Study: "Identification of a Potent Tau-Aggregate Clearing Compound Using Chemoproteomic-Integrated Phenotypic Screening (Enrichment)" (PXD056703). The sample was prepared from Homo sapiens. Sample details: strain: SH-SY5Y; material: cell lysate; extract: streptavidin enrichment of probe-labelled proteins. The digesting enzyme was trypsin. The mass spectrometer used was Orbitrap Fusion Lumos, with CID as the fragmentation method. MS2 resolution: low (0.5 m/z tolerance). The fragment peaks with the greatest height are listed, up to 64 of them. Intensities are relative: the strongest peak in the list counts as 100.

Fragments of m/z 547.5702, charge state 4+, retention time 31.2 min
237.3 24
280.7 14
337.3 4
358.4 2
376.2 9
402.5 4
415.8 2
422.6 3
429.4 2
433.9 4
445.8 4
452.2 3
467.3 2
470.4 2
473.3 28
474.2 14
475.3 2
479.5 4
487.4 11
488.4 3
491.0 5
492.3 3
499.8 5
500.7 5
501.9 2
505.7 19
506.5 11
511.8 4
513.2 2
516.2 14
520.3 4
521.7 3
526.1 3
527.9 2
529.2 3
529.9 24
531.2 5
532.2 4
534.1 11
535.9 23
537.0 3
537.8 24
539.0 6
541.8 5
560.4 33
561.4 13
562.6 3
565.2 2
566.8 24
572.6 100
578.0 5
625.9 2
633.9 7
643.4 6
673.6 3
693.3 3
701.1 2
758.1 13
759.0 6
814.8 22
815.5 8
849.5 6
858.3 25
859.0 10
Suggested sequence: [TMT6plex]-KK[TMT6plex]EEPSQNDISPK[TMT6plex]
Reliability: tentative
Also possible: K[TMT6plex]K[TMT6plex]EEPSQNDISPK[TMT6plex] [tentative]
Same sequence; the site is what is uncertain.
Species: Homo sapiens
Peak labels (first sequence):
572.6  b11+++
560.4  y3
473.3  y2
858.3  b11++
237.3  y2++
535.9  b5++
814.8  b10++
505.7  b9+++
516.2  y7++
280.7  y3++
758.1  b9++
561.4  y3 isotope
487.4  b4++
376.2  y1
643.4  b7++
673.6  y4